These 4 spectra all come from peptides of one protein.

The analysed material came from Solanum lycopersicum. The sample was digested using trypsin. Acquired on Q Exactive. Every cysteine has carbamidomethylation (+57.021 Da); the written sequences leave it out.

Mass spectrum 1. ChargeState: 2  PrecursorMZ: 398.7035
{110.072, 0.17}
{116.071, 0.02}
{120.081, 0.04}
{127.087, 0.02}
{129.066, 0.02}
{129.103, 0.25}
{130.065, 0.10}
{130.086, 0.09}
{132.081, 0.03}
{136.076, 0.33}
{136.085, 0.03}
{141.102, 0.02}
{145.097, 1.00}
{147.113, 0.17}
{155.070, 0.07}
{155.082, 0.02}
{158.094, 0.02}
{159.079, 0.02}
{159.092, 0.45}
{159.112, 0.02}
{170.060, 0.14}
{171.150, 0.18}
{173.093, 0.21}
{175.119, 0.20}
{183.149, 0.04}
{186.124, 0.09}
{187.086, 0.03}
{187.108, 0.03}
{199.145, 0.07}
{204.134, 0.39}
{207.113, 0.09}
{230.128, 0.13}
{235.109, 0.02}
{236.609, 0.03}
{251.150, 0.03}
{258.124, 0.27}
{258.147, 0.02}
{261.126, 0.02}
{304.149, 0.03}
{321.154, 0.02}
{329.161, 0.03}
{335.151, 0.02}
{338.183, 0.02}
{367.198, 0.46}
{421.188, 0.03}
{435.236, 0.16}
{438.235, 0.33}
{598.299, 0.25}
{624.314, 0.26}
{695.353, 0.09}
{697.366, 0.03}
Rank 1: TAWAYGK
Estimated confidence: 99%
Annotated peaks: a(2) at 145.097; y(3) at 367.198; imm(W) at 159.092; y(2) at 204.134; y(4) at 438.235; imm(Y) at 136.076; int(AW) at 258.124; y(5) at 624.314; y(1)-H2O at 129.103; b(2) at 173.093; y(1) at 147.113; int(AW-CO) at 230.128; y(6) at 695.353; y(1)-NH3 at 130.086; int(AY-CO) at 207.113; y(2)-H2O at 186.124; y(2)-NH3 at 187.108; y(5)-NH3²⁺ at 304.149; int(WAY) at 421.188; int(AWA) at 329.161; int(AY) at 235.109; b(2)-H2O at 155.082

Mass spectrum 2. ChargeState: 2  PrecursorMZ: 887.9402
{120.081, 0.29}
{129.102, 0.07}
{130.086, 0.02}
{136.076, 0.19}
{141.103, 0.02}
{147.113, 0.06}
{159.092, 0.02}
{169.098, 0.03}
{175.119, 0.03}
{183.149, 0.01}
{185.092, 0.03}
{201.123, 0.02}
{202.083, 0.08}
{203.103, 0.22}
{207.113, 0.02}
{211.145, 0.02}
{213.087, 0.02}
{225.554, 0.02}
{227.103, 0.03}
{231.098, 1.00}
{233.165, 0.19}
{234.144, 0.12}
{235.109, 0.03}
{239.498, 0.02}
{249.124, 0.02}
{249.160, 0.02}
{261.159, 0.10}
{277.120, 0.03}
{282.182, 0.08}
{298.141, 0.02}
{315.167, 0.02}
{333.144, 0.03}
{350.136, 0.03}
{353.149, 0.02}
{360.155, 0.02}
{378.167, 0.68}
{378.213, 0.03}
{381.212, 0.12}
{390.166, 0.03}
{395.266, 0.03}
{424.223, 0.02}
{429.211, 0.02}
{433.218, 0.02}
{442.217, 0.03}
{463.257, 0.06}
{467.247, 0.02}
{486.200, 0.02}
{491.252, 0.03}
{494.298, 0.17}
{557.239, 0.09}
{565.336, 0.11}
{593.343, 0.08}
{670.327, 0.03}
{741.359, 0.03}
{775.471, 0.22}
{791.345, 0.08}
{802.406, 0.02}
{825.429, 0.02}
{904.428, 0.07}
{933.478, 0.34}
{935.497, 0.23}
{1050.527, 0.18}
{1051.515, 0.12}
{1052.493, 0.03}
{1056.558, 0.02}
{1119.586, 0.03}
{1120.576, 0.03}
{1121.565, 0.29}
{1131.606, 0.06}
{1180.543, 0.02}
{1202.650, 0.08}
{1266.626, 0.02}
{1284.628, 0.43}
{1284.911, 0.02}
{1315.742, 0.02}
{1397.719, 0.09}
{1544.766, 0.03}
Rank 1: TEFIYADCPLALFSK
Estimated confidence: 99%
Annotated peaks: b(2) at 231.098; b(3) at 378.167; y(11) at 1284.628; y(10) at 1121.565; imm(F) at 120.081; y(8) at 935.497; a(2) at 203.103; y(7) at 775.471; int(FI-CO) at 233.165; imm(Y) at 136.076; y(9) at 1050.527; y(4) at 494.298; y(3) at 381.212; y(2) at 234.144; y(5) at 565.336; int(FI) at 261.159; y(12) at 1397.719; int(PLA) at 282.182; y(1)-H2O at 129.102; y(1) at 147.113; a(4) at 463.257; b(4) at 491.252; int(PLAL) at 395.266; y(13) at 1544.766; int(EF) at 277.120; int(YAD) at 350.136; int(YA) at 235.109; b(2)-H2O at 213.087; int(YA-CO) at 207.113; int(PL) at 211.145; y(11)-H2O at 1266.626; b(3)-H2O at 360.155; int(EF-CO) at 249.124; int(DCPL) at 486.200; int(FIY) at 424.223; y(1)-NH3 at 130.086; int(PL-CO) at 183.149

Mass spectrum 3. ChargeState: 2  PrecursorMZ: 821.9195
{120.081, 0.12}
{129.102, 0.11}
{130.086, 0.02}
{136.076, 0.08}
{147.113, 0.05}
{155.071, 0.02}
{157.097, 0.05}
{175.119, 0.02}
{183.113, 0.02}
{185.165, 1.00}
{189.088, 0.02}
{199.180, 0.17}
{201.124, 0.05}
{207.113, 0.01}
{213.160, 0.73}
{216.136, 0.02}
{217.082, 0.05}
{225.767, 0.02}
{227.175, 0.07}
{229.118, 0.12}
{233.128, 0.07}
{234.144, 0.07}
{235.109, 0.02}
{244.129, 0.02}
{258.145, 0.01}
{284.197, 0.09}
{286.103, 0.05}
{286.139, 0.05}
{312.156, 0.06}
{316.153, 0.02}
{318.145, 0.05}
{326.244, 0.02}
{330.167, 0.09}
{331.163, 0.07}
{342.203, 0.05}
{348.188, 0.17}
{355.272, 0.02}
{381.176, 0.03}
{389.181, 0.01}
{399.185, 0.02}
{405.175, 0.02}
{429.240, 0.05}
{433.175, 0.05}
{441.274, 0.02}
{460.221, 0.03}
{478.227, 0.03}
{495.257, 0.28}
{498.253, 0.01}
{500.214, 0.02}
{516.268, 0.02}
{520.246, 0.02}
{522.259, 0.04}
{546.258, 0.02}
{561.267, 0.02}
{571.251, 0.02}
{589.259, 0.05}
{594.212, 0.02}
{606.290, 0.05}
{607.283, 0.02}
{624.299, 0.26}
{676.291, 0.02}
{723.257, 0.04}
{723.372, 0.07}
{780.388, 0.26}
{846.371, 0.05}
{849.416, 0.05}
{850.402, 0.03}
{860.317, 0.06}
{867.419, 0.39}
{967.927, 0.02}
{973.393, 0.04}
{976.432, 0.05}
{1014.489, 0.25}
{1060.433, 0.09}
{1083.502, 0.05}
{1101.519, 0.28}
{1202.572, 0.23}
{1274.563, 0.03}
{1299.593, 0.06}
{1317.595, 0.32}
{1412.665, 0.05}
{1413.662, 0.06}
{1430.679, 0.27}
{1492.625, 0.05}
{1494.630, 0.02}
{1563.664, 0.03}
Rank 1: VIIDTSFSGVEFNSK
Estimated confidence: 99%
Annotated peaks: a(2) at 185.165; b(2) at 213.160; y(8) at 867.419; y(12) at 1317.595; y(4) at 495.257; y(10) at 1101.519; y(13) at 1430.679; y(5) at 624.299; y(7) at 780.388; y(9) at 1014.489; y(11) at 1202.572; int(II-CO) at 199.180; y(3) at 348.188; imm(F) at 120.081; int(ID) at 229.118; y(1)-H2O at 129.102; int(IDT) at 330.167; y(2) at 234.144; y(6) at 723.372; int(II) at 227.175; y(3)-NH3 at 331.163; y(12)-H2O at 1299.593; y(13)-NH3 at 1413.662; int(IDT-H2O) at 312.156; int(IID) at 342.203; y(8)-H2O at 849.416; int(DT) at 217.082; y(5)-H2O at 606.290; y(13)-H2O at 1412.665; y(10)-H2O at 1083.502; int(ID-CO) at 201.124; int(GVE) at 286.139; y(1) at 147.113; int(GV) at 157.097; y(8)-NH3 at 850.402; y(4)-NH3 at 478.227; b(4) at 441.274; y(1)-NH3 at 130.086; int(SGV) at 244.129; b(3) at 326.244; int(TS) at 189.088; y(2)-H2O at 216.136; int(SF) at 235.109; int(SF-CO) at 207.113

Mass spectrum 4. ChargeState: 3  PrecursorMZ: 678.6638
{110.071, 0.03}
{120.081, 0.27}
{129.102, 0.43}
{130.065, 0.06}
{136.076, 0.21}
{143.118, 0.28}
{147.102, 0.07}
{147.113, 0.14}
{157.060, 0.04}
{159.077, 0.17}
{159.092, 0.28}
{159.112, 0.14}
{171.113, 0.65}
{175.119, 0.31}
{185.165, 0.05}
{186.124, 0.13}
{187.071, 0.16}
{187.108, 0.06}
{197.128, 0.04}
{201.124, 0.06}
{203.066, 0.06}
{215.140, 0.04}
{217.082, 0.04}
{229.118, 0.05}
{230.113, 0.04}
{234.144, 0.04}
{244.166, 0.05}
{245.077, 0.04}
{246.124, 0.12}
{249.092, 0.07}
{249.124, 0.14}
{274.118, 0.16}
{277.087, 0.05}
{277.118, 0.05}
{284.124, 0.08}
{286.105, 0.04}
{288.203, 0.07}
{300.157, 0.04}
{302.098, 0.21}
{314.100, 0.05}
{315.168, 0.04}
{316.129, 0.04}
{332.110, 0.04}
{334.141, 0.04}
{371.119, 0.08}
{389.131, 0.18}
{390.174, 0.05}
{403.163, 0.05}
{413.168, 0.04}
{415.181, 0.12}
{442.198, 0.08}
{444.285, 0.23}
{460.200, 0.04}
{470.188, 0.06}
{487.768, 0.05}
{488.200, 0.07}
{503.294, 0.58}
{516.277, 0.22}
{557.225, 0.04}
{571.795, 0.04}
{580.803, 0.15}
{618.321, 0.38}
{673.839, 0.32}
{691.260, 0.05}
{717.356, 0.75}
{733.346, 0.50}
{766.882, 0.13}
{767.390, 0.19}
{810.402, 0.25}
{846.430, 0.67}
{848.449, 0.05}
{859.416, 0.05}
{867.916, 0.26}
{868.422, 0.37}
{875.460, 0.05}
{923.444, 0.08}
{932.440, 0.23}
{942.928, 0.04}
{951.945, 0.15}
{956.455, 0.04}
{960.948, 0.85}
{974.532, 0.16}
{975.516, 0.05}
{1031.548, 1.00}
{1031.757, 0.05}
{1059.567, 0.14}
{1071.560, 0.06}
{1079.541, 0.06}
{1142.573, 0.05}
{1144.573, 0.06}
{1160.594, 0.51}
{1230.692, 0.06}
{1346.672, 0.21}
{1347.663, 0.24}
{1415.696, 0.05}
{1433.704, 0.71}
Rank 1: IGEDSVSWEGKLDDTNIR
Estimated confidence: 99%
Annotated peaks: y(9) at 1031.548; y(17)²⁺ at 960.948; y(12)²⁺ at 717.356; y(12) at 1433.704; y(7) at 846.430; b(2) at 171.113; y(4) at 503.294; y(10) at 1160.594; y(6) at 733.346; y(5) at 618.321; y(15)²⁺ M+1 at 868.422; y(11)²⁺ at 673.839; y(1) at 175.119; a(2) at 143.118; imm(W) at 159.092; y(15)²⁺ at 867.916; y(14)²⁺ at 810.402; y(16)²⁺ at 932.440; y(9)²⁺ at 516.277; y(11) at 1346.672; int(GED) at 302.098; y(13)²⁺ M+1 at 767.390; int(GEDS) at 389.131; int(GE-CO) at 159.077; int(SW) at 274.118; y(8) at 974.532; int(GE) at 187.071; y(17)-H2O²⁺ at 951.945; y(10)²⁺ at 580.803; int(SV-CO) at 159.112; int(GK) at 186.124; y(13)²⁺ at 766.882; b(4) at 415.181; int(SW-CO) at 246.124; y(2) at 288.203; int(SV) at 187.108; int(DS) at 203.066; int(LD-CO) at 201.124; int(SWE) at 403.163; y(8)²⁺ at 487.768; int(EDS-H2O) at 314.100; y(12)-H2O at 1415.696; int(LD) at 229.118; y(10)-H2O at 1142.573; y(10)-H2O²⁺ at 571.795; b(3) at 300.157; int(DT) at 217.082; int(EGK) at 315.168; int(EDS) at 332.110; int(ED) at 245.077; int(WE) at 316.129

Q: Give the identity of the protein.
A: methionine S-methyltransferase (LOC101254039, A0A3Q7EPT7).

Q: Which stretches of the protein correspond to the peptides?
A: TAWAYGK (346-352), TEFIYADCPLALFSK (756-770), VIIDTSFSGVEFNSK (866-880), IGEDSVSWEGKLDDTNIR (1016-1033).

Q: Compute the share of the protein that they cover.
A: In residues: 55 of 1083, or 5%.